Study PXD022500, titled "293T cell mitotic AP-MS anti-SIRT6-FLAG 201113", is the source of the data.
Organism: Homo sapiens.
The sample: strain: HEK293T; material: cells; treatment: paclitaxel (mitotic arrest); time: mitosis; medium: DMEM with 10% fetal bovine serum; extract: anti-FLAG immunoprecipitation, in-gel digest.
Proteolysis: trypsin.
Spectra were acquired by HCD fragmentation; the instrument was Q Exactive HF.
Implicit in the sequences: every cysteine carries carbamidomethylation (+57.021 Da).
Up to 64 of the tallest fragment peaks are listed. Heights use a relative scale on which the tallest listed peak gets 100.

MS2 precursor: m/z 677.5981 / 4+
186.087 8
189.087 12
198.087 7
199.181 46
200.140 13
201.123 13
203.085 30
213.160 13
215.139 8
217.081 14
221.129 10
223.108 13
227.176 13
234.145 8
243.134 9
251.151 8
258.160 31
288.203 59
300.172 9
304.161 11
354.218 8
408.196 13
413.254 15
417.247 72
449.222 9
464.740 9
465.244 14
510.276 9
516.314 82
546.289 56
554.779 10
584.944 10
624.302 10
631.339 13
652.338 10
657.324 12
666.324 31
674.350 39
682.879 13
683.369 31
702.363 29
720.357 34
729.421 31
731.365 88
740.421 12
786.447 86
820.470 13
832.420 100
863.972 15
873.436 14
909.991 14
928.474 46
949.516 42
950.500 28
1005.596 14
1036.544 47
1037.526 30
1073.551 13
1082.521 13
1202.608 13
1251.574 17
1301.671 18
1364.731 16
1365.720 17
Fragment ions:
m/z 304.16: y2 +ER
m/z 417.25: y3 +L
m/z 546.29: y4 +E
m/z 674.35: y5 +Q
m/z 731.37: y6 +G
m/z 832.42: y7 +T
m/z 1073.55: y10 +AGI
m/z 1202.61: y11 +E
m/z 1301.67: y12 +V
m/z 227.18: b2 +IL
m/z 413.25: b3 +W
m/z 657.32: y5-NH3
m/z 408.20: y7-NH3²⁺
m/z 928.47: y8-NH3
m/z 464.74: y8-NH3²⁺
m/z 873.44: b16-NH3²⁺
m/z 199.18: a2
Assignment: ILWVDENNLTAHVEAGITGQELER
Probability correct: 0.90
Explained intensity: 37%
Bonds covered: 11 of 23
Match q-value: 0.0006
Measured neutral mass: 2706.363 Da
Stretches of unproven order: V4-H12, A15-I17, E23-R24